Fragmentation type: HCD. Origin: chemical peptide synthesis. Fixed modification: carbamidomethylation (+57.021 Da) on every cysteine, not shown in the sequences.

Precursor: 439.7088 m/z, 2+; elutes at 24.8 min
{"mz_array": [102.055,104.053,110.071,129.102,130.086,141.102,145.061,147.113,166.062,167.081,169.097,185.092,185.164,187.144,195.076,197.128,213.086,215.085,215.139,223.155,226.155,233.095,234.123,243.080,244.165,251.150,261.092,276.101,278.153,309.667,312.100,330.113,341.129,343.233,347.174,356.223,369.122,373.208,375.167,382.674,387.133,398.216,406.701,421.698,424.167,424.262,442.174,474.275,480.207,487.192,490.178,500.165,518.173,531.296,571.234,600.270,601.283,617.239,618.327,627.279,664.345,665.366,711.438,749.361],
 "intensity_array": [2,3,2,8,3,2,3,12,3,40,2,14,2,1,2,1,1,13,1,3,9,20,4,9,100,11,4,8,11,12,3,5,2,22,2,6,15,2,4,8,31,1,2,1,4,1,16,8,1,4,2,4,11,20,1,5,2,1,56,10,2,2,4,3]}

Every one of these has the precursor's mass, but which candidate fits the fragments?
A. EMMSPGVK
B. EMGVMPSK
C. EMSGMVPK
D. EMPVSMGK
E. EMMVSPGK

Select C (EMSGMVPK). Count the b and y ions that match: 5 for A, 5 for B, 9 for C, 5 for D and 5 for E.

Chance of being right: 99%
Peak identities: 102.06 (a1), 104.05 (imm M), 129.10 (y1-H2O), 130.09 (y1-NH3), 145.06 (internal SG), 147.11 (y1), 197.13 (internal VP), 226.16 (y2-H2O), 233.10 (a2), 243.08 (b2-H2O), 244.17 (y2), 261.09 (b2), 276.10 (internal MSG), 309.67 (y6++), 330.11 (b3-H2O), 343.23 (y3), 375.17 (internal SGMV), 387.13 (b4-H2O), 474.28 (y4), 518.17 (b5-H2O), 531.30 (y5), 617.24 (b6-H2O), 618.33 (y6), 749.36 (y7)